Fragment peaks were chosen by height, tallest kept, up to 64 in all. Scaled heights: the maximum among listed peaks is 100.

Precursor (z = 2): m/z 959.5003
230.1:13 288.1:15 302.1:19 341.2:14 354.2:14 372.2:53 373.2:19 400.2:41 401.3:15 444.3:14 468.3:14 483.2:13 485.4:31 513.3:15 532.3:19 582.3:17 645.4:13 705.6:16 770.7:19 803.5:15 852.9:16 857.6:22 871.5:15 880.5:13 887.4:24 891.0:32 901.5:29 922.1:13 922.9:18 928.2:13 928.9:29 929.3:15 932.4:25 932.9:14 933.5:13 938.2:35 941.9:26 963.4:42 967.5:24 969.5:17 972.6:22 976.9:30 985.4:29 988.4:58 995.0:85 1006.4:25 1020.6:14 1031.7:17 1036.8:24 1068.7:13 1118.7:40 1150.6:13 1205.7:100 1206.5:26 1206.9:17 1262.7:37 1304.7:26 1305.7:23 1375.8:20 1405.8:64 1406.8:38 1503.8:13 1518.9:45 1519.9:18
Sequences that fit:
* DSVIQIIEENGGFVIER (90%)
Mods: none
Chemical formula: C84H136N22O29
Share of listed intensity explained: 11%
Cleavages seen: 5 of 16
Stretches of unproven order: D1-V3, I7-E8, E9-R17
Marked peaks:
230.1 13 ?
288.1 15 ?
302.1 19 b3
341.2 14 ?
354.2 14 ?
372.2 53 ?
373.2 19 ?
400.2 41 y3-NH3
401.3 15 y3-NH3 M+1
444.3 14 ?
468.3 14 ?
483.2 13 ?
485.4 31 ?
513.3 15 ?
532.3 19 ?
582.3 17 ?
645.4 13 y5-H2O
705.6 16 ?
770.7 19 ?
803.5 15 ?
852.9 16 ?
857.6 22 ?
871.5 15 ?
880.5 13 b8-H2O
887.4 24 ?
891.0 32 ?
901.5 29 ?
922.1 13 ?
922.9 18 ?
928.2 13 ?
928.9 29 ?
929.3 15 ?
932.4 25 ?
932.9 14 ?
933.5 13 ?
938.2 35 ?
941.9 26 ?
963.4 42 ?
967.5 24 ?
969.5 17 ?
972.6 22 ?
976.9 30 ?
985.4 29 ?
988.4 58 ?
995.0 85 ?
1006.4 25 ?
1020.6 14 y9
1031.7 17 ?
1036.8 24 ?
1068.7 13 ?
1118.7 40 ?
1150.6 13 ?
1205.7 100 ?
1206.5 26 ?
1206.9 17 ?
1262.7 37 y11
1304.7 26 ?
1305.7 23 ?
1375.8 20 y12
1405.8 64 ?
1406.8 38 ?
1503.8 13 y13
1518.9 45 ?
1519.9 18 ?

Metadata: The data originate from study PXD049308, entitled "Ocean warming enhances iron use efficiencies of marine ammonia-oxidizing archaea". Species: Nitrosopumilus maritimus SCM1. Experimental condition: strain: SCM1; material: whole cells; medium: trace metal clean medium with 1 mM ammonia. Digestion was done with trypsin. Data acquired on Orbitrap Fusion. Expect fragment mass errors of up to 0.5 m/z.